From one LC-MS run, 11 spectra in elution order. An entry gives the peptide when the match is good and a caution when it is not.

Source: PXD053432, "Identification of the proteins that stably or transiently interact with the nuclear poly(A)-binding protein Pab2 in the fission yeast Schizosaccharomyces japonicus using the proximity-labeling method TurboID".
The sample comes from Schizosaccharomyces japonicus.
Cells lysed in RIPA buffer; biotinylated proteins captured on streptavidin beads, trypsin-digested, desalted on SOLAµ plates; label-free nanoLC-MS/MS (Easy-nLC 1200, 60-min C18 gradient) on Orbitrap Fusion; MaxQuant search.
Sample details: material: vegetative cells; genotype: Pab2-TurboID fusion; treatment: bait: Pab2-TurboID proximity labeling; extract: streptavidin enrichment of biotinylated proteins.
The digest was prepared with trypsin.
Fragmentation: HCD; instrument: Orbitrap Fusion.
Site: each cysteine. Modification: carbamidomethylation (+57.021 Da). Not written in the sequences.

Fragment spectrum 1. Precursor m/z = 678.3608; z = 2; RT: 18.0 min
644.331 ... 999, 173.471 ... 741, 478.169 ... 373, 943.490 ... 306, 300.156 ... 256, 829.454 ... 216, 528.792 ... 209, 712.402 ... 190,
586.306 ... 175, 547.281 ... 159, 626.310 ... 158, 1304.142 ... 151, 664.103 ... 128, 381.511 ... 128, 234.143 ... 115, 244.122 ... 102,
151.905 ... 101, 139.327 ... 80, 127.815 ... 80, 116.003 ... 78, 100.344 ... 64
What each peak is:
234.143  y2
547.281  y5
644.331  y6
829.454  y8
943.490  y9
528.792  y10 2+
586.306  y11 2+
300.156  b3
712.402  b7
626.310  y6-H2O
Top candidate: IADLNGKPPTDSK
ID confidence: high, 99%
Modifications: none
Formula: C58H98N16O21
Precursor error: -1.6 ppm
Bond coverage: 7 of 12
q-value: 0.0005
Order not fixed by the main ion series: I1-A2, G6-K7, P9-D11, S12-K13

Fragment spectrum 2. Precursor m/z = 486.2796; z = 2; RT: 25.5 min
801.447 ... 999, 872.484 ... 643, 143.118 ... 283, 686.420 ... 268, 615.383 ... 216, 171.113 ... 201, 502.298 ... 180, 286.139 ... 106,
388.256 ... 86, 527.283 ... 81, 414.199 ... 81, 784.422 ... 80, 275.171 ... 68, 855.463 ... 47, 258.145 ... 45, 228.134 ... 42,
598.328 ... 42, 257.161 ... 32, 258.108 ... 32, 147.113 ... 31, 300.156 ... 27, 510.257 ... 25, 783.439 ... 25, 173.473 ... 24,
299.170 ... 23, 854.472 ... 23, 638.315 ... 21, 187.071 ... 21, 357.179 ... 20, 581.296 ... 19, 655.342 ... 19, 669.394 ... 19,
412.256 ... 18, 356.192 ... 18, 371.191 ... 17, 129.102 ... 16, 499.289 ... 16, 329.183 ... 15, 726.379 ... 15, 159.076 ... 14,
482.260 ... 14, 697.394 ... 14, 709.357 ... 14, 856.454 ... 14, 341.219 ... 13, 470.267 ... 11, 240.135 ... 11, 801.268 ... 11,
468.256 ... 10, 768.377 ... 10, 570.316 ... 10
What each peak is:
147.113  y1
275.171  y2
388.256  y3
502.298  y4
615.383  y5
686.420  y6
801.447  y7
872.484  y8
171.113  b2
286.139  b3
357.179  b4
697.394  b7
129.102  y1-H2O
257.161  y2-H2O
669.394  y6-NH3
783.439  y7-H2O
784.422  y7-NH3
854.472  y8-H2O
855.463  y8-NH3
143.118  a2
258.145  a3
329.183  a4
159.076  int AD-CO
187.071  int AD
228.134  int LN
258.108  int ADA
299.170  int ALN
300.156  int DAL
341.219  int LNL
356.192  int NLQ
371.191  int ADAL
412.256  int ALNL
414.199  int DALN
Top candidate: VADALNLQK
ID confidence: high, 99%
Modifications: none
Formula: C42H74N12O14
Precursor error: -0.1 ppm
Bond coverage: 8 of 8
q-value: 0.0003
Order not fixed by the main ion series: none

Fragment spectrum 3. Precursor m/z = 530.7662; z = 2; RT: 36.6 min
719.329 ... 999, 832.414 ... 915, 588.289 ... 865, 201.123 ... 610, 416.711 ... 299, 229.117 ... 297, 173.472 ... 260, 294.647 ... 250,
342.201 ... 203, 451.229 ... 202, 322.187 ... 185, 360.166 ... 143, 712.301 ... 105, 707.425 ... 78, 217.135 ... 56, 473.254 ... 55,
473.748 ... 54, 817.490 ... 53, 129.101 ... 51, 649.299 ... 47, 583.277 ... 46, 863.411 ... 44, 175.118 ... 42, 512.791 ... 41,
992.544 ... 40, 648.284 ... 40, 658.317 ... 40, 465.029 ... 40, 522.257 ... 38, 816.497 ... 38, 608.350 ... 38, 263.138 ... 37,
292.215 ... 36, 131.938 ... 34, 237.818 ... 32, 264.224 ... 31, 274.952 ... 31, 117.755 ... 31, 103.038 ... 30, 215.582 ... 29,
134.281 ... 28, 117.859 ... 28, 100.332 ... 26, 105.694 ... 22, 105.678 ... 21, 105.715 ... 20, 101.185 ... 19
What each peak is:
175.118  y1
322.187  y2
451.229  y3
588.289  y4
294.647  y4 2+
719.329  y5
360.166  y5 2+
832.414  y6
416.711  y6 2+
473.254  y7 2+
229.117  b2
342.201  b3
201.123  a2
522.257  precursor-NH3 2+
Top candidate: DILMHEFR
ID confidence: high, 99%
Modifications: none
Formula: C47H73N13O13S
Precursor error: +0.7 ppm
Bond coverage: 7 of 7
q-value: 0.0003
Order not fixed by the main ion series: none

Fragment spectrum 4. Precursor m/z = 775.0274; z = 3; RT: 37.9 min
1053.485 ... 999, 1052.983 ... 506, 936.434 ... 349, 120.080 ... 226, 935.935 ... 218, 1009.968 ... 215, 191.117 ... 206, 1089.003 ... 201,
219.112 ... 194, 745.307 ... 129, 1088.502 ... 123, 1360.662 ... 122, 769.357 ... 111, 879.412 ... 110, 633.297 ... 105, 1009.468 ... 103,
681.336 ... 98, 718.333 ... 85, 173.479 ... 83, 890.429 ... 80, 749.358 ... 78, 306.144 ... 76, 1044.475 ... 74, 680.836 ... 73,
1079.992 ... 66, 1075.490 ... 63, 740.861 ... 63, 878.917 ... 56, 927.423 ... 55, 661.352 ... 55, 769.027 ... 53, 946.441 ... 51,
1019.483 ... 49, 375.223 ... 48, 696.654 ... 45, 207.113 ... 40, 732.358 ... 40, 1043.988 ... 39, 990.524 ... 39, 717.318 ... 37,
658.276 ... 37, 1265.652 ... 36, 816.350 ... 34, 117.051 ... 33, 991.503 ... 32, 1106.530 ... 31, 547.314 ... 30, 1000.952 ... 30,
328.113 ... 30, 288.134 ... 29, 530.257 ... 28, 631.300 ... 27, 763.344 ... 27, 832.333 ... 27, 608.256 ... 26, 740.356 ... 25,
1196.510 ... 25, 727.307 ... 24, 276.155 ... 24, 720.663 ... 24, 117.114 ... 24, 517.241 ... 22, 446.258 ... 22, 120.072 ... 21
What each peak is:
276.155  y2
375.223  y3
446.258  y4
547.314  y5
661.352  y6
990.524  y9
1360.662  y13
680.836  y13 2+
749.358  y14 2+
878.917  y16 2+
935.935  y17 2+
1009.468  y18 2+
1052.983  y19 2+
1088.502  y20 2+
219.112  b2
306.144  b3
740.356  y14-H2O 2+
740.861  y14-NH3 2+
927.423  y17-NH3 2+
1000.952  y18-NH3 2+
1043.988  y19-H2O 2+
1044.475  y19-NH3 2+
288.134  b3-H2O
658.276  b12-H2O 2+
1079.992  b20-H2O 2+
191.117  a2
769.027  precursor-H2O 3+
769.357  precursor-NH3 3+
120.080  Imm-F
681.336  y13 2+ isotope
879.412  y16 2+ isotope
936.434  y17 2+ isotope
1009.968  y18 2+ isotope
1053.485  y19 2+ isotope
1089.003  y20 2+ isotope
Top candidate: FASFNCVHPSADTDLNTAVEK
ID confidence: high, 99%
Modifications: only the fixed ones
Formula: C100H151N27O35S
Precursor error: +0.7 ppm
Bond coverage: 13 of 20
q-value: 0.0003
Order not fixed by the main ion series: C6-V7, P9-D12, T13-L15, E20-K21

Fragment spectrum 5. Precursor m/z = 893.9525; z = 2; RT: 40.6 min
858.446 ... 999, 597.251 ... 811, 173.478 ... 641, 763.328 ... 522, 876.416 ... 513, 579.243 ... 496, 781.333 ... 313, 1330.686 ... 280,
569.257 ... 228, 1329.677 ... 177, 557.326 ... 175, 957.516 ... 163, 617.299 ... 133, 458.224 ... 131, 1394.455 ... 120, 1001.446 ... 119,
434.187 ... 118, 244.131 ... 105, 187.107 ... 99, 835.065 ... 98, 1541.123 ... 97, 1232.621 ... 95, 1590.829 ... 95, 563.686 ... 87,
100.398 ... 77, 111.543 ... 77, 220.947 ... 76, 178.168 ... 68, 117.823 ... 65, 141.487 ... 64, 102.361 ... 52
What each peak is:
858.446  y7
957.516  y8
1232.621  y11
1329.677  y12
187.107  b2
244.131  b3
458.224  b5
1330.686  y12 isotope
Top candidate: SVGVDPSSTVPQPDFVR
ID confidence: fairly high, 90%
Modifications: none
Formula: C78H123N21O27
Precursor error: +0.4 ppm
Bond coverage: 6 of 16
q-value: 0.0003
Order not fixed by the main ion series: S1-V2, V4-D5, S7-T9, P11-R17

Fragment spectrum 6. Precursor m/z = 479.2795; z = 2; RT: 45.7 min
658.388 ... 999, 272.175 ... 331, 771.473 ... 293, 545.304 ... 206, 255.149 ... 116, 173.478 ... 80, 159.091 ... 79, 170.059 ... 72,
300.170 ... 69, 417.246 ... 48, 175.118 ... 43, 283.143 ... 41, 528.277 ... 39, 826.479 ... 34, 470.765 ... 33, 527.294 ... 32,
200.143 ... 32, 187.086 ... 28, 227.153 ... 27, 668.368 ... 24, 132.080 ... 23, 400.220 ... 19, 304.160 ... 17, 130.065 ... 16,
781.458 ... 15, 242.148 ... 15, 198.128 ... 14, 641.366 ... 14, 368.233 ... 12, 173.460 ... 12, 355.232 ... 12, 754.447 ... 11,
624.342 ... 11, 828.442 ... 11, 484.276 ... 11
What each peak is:
175.118  y1
304.160  y2
417.246  y3
545.304  y4
658.388  y5
771.473  y6
300.170  b2
400.220  y3-NH3
527.294  y4-H2O
528.277  y4-NH3
641.366  y5-NH3
754.447  y6-NH3
272.175  a2
470.765  precursor-NH3 2+
242.148  int LQ
355.232  int ILQ
484.276  int LQIE
159.091  Imm-W
Top candidate: WILQIER
ID confidence: high, 99%
Modifications: none
Formula: C45H72N12O11
Precursor error: +0.1 ppm
Bond coverage: 6 of 6
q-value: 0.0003
Order not fixed by the main ion series: none

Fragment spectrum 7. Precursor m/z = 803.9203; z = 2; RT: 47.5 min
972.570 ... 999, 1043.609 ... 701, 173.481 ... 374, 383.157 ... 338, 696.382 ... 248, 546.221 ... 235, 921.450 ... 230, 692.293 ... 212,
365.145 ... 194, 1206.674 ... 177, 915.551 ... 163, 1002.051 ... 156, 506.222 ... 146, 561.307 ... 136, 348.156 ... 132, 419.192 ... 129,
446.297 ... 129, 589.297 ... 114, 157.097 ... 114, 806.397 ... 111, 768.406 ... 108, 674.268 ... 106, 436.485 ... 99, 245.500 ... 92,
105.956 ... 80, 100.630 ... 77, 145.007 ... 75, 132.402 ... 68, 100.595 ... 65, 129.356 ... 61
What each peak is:
446.297  y4
915.551  y9
972.570  y10
1043.609  y11
1206.674  y12
692.293  b7
383.157  b4-H2O
546.221  b5-H2O
348.156  int PSY
419.192  int PSYA
589.297  int PSYAGL
Top candidate: (ac)-SSPSYAGLPTSALSVK
ID confidence: fairly high, 90%
Modifications: acetylation on the N-terminus
Formula: C71H115N17O25
Precursor error: +0.6 ppm
Bond coverage: 5 of 15
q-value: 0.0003
Order not fixed by the main ion series: S1-S4, L8-A12, L13-K16

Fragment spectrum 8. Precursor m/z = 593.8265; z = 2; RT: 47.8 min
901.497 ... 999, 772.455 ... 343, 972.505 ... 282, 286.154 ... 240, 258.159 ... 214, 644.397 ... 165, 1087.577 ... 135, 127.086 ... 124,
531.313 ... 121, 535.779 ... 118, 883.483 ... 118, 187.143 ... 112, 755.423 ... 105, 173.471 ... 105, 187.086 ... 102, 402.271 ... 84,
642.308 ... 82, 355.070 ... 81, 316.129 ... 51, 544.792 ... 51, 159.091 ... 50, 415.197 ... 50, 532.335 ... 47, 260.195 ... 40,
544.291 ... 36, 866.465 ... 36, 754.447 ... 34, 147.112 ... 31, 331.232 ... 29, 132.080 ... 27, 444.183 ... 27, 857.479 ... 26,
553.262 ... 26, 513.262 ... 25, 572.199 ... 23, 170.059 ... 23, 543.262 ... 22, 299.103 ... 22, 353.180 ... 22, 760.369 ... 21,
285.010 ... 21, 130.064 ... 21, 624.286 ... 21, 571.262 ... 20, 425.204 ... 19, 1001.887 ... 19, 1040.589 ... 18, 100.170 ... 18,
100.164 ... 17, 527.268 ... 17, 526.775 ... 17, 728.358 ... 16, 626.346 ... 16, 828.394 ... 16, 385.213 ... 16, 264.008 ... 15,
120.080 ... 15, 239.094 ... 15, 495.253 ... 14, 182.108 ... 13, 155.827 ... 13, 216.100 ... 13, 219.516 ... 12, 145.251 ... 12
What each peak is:
147.112  y1
260.195  y2
331.232  y3
402.271  y4
531.313  y5
644.397  y6
772.455  y7
901.497  y8
1087.577  y9
544.291  y9 2+
286.154  b2
415.197  b3
754.447  y7-H2O
755.423  y7-NH3
883.483  y8-H2O
535.779  y9-NH3 2+
258.159  a2
316.129  int WE
444.183  int WEQ
159.091  Imm-W
Top candidate: VWEQIEAALK
ID confidence: high, 99%
Modifications: none
Formula: C55H87N13O16
Precursor error: -0.8 ppm
Bond coverage: 9 of 9
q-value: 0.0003
Order not fixed by the main ion series: none

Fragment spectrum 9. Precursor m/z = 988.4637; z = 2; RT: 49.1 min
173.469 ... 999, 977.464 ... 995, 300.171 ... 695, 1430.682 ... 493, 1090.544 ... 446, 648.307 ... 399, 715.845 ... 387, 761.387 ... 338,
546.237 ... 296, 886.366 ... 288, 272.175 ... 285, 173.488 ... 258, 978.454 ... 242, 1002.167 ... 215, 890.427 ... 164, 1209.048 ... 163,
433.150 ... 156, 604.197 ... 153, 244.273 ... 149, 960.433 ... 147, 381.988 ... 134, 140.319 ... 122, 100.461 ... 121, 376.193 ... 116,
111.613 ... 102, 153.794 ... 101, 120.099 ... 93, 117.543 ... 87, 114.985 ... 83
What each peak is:
376.193  y3
648.307  y6
761.387  y7
890.427  y8
977.464  y9
1090.544  y10
1430.682  y13
715.845  y13 2+
300.171  b2
546.237  b4
886.366  b7
960.433  y9-NH3
272.175  a2
433.150  int WMD
Top candidate: IWMDPNEISEISNANSR
ID confidence: high, 99%
Modifications: none
Formula: C83H130N24O30S
Precursor error: +1.2 ppm
Bond coverage: 8 of 16
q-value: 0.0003
Order not fixed by the main ion series: I1-W2, M3-D4, P5-E7, S12-A14, N15-R17

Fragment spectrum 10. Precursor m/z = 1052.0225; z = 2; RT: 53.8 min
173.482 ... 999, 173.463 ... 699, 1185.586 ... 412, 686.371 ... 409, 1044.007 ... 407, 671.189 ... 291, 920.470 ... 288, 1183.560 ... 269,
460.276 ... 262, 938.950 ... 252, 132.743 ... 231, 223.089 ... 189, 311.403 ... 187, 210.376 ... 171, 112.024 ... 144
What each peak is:
460.276  y4
686.371  y6
920.470  y8
1185.586  y10
1183.560  b10
Top candidate: LNLEETFAHQFSPELAEK
ID confidence: low, 60%
Competing matches: something unlisted - low, 40%

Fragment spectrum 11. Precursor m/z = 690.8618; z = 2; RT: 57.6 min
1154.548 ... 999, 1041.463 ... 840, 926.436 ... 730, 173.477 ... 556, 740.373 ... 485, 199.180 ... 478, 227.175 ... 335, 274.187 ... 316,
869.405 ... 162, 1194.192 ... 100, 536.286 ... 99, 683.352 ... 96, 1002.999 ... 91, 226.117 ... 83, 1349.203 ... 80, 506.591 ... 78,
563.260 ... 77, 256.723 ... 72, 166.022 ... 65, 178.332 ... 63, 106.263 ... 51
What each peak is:
274.187  y2
536.286  y4
683.352  y5
740.373  y6
926.436  y8
1041.463  y9
1154.548  y10
227.175  b2
199.180  a2
Top candidate: LILDGEGFFDVR
ID confidence: high, 99%
Modifications: none
Formula: C64H97N15O19
Precursor error: +0.4 ppm
Bond coverage: 7 of 11
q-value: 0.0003
Order not fixed by the main ion series: G5-E6, F9-D10, V11-R12